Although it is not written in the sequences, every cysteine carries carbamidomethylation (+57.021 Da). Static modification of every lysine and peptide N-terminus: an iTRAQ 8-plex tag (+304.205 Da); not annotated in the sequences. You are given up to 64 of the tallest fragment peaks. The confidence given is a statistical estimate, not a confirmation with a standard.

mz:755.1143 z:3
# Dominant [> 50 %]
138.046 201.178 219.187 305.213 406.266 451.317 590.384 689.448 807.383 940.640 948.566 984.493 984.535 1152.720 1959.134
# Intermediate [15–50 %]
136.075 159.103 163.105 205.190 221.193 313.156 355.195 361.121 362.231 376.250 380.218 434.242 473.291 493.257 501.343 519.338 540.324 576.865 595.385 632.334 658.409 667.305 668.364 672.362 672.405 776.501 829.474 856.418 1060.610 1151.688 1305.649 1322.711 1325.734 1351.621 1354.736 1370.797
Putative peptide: TLAVSATYPDGKK (0.99)
Modifications: only the fixed ones
Formula: C81[13C]21H171N24[15N]3O29
Calculated monoisotopic mass: 2262.3352 Da
Error: -6.2 ppm
Explained intensity: 31%
Bonds covered: 8 of 12
Precursor neutral mass: 2262.321 Da
Order taken from the database: S5-T7, P9-D10, G11-K12
Peak labels: 136.08 = immonium Y; 305.21 = cleaved tag; 406.27 = b1; 451.32 = y1; 501.34 = b2-H2O; 519.34 = b2; 576.87 = y5++; 590.38 = b3; 689.45 = b4; 940.64 = y3; 948.57 = b7; 1152.72 = y5

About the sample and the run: The sample was sourced from Arachis hypogaea. enzyme=trypsin. Instrument: TripleTOF 5600.